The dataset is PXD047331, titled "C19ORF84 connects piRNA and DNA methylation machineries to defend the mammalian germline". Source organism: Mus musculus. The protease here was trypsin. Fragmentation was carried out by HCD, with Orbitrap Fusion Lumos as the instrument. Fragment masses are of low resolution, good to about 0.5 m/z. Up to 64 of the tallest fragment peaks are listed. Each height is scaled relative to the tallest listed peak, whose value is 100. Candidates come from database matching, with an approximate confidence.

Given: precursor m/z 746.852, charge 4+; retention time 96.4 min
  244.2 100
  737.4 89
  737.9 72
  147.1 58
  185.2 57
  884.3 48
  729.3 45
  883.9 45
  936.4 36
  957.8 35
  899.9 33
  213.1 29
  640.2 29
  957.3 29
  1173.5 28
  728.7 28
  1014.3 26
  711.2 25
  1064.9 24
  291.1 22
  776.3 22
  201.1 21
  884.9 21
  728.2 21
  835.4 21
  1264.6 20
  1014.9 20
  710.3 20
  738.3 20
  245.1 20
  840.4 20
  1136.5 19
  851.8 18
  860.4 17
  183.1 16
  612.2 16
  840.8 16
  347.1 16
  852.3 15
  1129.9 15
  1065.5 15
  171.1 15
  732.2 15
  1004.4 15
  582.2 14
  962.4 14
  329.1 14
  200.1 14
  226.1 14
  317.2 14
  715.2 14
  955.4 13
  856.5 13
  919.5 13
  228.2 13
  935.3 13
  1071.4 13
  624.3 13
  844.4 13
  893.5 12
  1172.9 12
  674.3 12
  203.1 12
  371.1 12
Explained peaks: 147.1 = y1 | 244.2 = y2 | 624.3 = y5 | 1173.5 = y10 | 840.4 = y14++ | 884.3 = y15++ | 957.8 = y16++ | 1014.3 = y17++ | 1064.9 = y18++ | 1172.9 = y20++ | 213.1 = b2 | 640.2 = b7 | 856.5 = b9 | 1071.4 = b11 | 226.1 = y2-H2O | 185.2 = a2 | 371.1 = a4 | 710.3 = y18+++ or b8-NH3
Top candidate: VLGEAGLSETNFSEM[Oxidation]TEATDYVHKDPK [very strong]
Formula: C128H198N32O48S | Intensity explained: 36% | Backbone bonds with an ion: 11 of 26 | From protein: SWI/SNF-related matrix-associated actin-dependent regulator of chromatin subfamily A-like protein 1 (Smarcal1, Q8BJL0) | Residues: 810-836 | Organism: Mus musculus | Neutral mass: 2983.379 Da | Stretches of unproven order: V1-L2, G3-L7, S8-E9, E14-E17, A18-V22, H23-D25